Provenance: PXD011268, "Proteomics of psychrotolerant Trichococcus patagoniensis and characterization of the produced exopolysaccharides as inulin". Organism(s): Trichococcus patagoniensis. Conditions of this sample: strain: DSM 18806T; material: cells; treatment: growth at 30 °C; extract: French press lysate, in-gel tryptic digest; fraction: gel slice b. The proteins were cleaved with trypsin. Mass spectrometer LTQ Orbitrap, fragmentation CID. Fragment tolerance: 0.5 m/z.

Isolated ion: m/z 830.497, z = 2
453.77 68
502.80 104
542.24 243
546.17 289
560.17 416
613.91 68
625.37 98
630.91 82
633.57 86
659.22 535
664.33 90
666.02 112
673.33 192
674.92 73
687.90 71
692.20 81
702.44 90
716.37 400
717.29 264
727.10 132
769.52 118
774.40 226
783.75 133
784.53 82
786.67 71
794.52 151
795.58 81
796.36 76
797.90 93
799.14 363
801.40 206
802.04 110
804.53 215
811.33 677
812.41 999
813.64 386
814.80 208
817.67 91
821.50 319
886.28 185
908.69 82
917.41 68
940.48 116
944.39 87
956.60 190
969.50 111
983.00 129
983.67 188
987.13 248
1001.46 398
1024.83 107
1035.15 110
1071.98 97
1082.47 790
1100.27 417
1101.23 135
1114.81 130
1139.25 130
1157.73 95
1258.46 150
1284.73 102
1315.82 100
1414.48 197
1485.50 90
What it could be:
#1 IYVGLLGLGTIGTGVAR [secure, 99%]
Mods: none
Theoretical neutral mass: 1658.9719 Da
Intensity explained: 42%
Bonds covered: 10 of 16
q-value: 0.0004
From protein: Homoserine dehydrogenase (C8U37_10196, A0A2T5IR10)
Species: Trichococcus patagoniensis
Neutral mass: 1658.979 Da
Annotated peaks: 542.24 y6-H2O | 546.17 b5 | 560.17 y6 | 659.22 b6 | 673.33 y7 | 692.20 y15^2 | 716.37 b7 | 774.40 y8 | 811.33 b8-H2O | 821.50 precursor-H2O^2 | 886.28 b9 | 944.39 y10 | 969.50 b10-H2O | 1001.46 y11 | 1082.47 b11-H2O | 1157.73 b12 | 1258.46 b13 | 1284.73 y14